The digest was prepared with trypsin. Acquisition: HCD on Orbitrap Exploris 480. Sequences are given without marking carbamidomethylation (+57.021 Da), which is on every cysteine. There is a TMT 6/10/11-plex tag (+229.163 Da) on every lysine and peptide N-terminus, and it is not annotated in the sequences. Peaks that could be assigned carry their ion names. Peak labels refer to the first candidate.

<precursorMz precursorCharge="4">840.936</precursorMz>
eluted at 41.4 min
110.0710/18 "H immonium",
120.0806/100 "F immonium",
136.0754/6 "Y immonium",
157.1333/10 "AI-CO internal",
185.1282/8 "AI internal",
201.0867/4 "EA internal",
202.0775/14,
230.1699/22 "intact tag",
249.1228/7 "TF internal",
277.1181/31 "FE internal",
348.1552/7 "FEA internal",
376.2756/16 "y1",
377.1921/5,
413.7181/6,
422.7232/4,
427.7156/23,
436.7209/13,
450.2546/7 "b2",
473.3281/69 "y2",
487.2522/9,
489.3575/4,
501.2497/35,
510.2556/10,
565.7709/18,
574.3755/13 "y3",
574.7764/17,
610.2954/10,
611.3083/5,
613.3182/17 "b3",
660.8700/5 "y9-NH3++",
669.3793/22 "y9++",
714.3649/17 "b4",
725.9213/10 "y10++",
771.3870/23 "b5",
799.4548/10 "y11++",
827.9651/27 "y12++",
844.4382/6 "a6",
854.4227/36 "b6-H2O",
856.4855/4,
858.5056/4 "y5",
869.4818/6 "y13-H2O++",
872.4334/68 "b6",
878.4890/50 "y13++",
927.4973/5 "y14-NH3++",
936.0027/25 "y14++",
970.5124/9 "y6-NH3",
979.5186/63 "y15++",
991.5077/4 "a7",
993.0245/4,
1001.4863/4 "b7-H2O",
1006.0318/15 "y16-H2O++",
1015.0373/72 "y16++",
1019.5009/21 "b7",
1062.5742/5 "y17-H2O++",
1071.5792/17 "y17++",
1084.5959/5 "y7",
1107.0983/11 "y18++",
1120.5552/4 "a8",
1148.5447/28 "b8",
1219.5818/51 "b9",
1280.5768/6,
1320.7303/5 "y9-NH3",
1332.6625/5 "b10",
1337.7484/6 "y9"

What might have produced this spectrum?
GYYTGTFEAIASDTGFIPRPEFHTPK 99%

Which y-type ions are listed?
y1, y2, y3, y5, y7, y9, y10, y11, y12, y13, y14, y15, y16, y17 and y18.